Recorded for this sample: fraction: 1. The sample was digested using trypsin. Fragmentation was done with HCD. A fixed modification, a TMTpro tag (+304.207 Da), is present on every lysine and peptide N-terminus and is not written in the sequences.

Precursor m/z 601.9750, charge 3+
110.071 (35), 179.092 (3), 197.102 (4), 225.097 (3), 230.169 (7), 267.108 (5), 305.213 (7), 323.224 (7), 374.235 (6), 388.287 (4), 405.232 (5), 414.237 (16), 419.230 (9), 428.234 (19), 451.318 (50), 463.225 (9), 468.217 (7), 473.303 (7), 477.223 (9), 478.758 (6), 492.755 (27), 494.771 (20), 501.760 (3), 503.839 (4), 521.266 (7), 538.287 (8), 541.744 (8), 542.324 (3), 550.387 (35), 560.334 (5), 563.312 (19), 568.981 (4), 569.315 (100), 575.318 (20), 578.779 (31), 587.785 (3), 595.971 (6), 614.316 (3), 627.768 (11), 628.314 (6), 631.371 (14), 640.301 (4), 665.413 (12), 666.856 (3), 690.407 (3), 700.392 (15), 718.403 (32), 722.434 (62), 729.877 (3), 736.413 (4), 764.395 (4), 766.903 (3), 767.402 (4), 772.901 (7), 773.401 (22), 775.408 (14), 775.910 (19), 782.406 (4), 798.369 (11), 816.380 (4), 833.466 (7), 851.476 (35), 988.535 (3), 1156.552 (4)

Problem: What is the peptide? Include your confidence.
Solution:
* S[+79.9663]VSASHEGDVK (confidence 98%)

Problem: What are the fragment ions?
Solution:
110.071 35 imm H
179.092 3 n/a
197.102 4 int(SH-CO)
225.097 3 int(SH)
230.169 7 n/a
267.108 5 int(HE)
305.213 7 cleaved tag
323.224 7 n/a
374.235 6 n/a
388.287 4 n/a
405.232 5 n/a
414.237 16 n/a
419.230 9 n/a
428.234 19 b6-H3PO4 2+
451.318 50 y1
463.225 9 n/a
468.217 7 b6-H2O 2+
473.303 7 b2-H3PO4
477.223 9 b6 2+
478.758 6 n/a
492.755 27 b7-H3PO4 2+
494.771 20 y6 2+
501.760 3 n/a
503.839 4 n/a
521.266 7 b8-H3PO4 2+
538.287 8 y7 2+
541.744 8 b7 2+
542.324 3 n/a
550.387 35 y2
560.334 5 b3-H3PO4
563.312 19 n/a
568.981 4 n/a
569.315 100 prec-H3PO4 3+
575.318 20 n/a
578.779 31 b9-H3PO4 2+
587.785 3 n/a
595.971 6 prec-H2O 3+
614.316 3 n/a
627.768 11 b9 2+
628.314 6 b10-H3PO4 2+
631.371 14 b4-H3PO4
640.301 4 b3-H2O
665.413 12 y3
666.856 3 y10 2+
690.407 3 n/a
700.392 15 n/a
718.403 32 b5-H3PO4
722.434 62 y4
729.877 3 n/a
736.413 4 n/a
764.395 4 n/a
766.903 3 n/a
767.402 4 n/a
772.901 7 n/a
773.401 22 n/a
775.408 14 n/a
775.910 19 n/a
782.406 4 n/a
798.369 11 b5-H2O
816.380 4 b5
833.466 7 y5-H2O
851.476 35 y5
988.535 3 y6
1156.552 4 b9-H3PO4

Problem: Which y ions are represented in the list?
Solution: y1, y2, y3, y4, y5, y6, y7 and y10.

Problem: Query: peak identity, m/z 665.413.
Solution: m/z: 665.413 | Ion: y3 | Description: the last 3 residues (DVK), charge 1+

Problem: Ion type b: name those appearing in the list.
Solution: b5, b6, b7 and b9.

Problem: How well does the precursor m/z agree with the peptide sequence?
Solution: Taking 601.9760 as the calculated m/z, the error equals -1.6 ppm.